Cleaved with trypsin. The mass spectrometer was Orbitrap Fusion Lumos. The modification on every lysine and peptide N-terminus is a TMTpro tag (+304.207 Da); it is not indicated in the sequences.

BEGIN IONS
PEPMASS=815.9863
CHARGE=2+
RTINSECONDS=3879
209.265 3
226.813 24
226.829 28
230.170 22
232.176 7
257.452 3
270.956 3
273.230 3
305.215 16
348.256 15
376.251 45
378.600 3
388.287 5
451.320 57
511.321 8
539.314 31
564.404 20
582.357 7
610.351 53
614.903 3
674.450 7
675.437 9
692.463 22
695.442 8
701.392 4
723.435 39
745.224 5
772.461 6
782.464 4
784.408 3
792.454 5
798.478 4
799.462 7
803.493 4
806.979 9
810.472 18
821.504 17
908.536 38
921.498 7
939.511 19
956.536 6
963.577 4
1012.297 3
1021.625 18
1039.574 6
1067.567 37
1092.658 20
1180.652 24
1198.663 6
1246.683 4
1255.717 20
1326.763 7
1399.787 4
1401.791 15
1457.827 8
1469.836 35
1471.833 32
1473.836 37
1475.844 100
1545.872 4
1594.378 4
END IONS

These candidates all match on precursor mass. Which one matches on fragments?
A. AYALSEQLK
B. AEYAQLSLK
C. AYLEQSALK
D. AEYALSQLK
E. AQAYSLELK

Answer A: AYALSEQLK. How many b and y ions does each candidate match? 16 for A, 6 for B, 8 for C, 8 for D and 6 for E.

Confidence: firm, 99%
Peak identities: 305.215 (tag ion); 348.256 (a1); 376.251 (b1); 451.320 (y1); 539.314 (b2); 564.404 (y2); 582.357 (a3); 610.351 (b3); 674.450 (y3-H2O); 675.437 (y3-NH3); 692.463 (y3); 695.442 (a4); 723.435 (b4); 792.454 (b5-H2O); 803.493 (y4-H2O); 806.979 (precursor-H2O++); 810.472 (b5); 821.504 (y4); 908.536 (y5); 921.498 (b6-H2O); 939.511 (b6); 1021.625 (y6); 1039.574 (a7); 1067.567 (b7); 1092.658 (y7); 1180.652 (b8); 1255.717 (y8)